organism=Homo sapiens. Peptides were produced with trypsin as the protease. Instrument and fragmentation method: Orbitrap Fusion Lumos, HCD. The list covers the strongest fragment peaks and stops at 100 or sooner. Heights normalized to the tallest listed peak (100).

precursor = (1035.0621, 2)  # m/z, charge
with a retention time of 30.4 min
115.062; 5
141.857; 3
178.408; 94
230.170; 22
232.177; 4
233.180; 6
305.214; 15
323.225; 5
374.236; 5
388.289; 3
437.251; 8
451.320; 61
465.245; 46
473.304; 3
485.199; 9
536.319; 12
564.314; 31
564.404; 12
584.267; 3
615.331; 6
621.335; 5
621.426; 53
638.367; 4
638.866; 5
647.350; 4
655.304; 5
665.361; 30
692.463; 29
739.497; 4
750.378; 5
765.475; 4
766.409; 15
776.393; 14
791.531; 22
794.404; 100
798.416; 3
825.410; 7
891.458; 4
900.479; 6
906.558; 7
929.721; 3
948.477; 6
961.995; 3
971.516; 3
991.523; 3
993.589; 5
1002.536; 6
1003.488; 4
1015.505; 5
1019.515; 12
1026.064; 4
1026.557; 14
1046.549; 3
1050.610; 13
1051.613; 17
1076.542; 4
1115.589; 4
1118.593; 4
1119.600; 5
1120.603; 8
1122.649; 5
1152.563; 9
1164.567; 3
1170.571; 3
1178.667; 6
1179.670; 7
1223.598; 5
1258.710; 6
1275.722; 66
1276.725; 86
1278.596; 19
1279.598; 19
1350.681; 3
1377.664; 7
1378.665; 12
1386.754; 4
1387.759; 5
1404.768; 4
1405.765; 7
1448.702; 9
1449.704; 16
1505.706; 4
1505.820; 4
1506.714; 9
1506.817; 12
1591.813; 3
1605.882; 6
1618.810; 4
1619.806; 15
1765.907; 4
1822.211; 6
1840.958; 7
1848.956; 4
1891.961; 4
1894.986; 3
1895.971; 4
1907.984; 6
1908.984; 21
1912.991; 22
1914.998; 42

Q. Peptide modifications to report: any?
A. Yes, report a TMTpro tag on the N-terminus, carbamidomethylation on C1 and a TMTpro tag on K15.

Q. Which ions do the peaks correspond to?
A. 451.320: y(1); 564.404: y(2); 621.426: y(3); 692.463: y(4); 791.531: y(5); 906.558: y(6); 993.589: y(7); 1050.610: y(8); 1178.667: y(10); 1275.722: y(11); 638.367: y(11)(2+); 1404.768: y(12); 1505.820: y(13); 465.245: b(1); 564.314: b(2); 665.361: b(3); 794.404: b(4); 891.458: b(5); 948.477: b(6); 1019.515: b(7); 1076.542: b(8); 1278.596: b(10); 1377.664: b(11); 1448.702: b(12); 1618.810: b(14); 1386.754: y(12)-18; 647.350: b(3)-18; 776.393: b(4)-18; 437.251: a(1); 536.319: a(2); 766.409: a(4); 991.523: a(7); 1026.064: prec-18(2+); 1026.557: prec-17(2+); 485.199: int(PGAGSD); 305.214: cleaved tag; 638.866: y(11)(2+) M+1; 1051.613: y(8) M+1; 1179.670: y(10) M+1; 1276.725: y(11) M+1; 1279.598: b(10) M+1; 1387.759: y(12)-18 M+1; 1405.765: y(12) M+1; 1449.704: b(12) M+1

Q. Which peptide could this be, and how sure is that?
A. [+304.2071]-C[+57.0215]VTEPGAGSDVAGIK[+304.2071] [99%]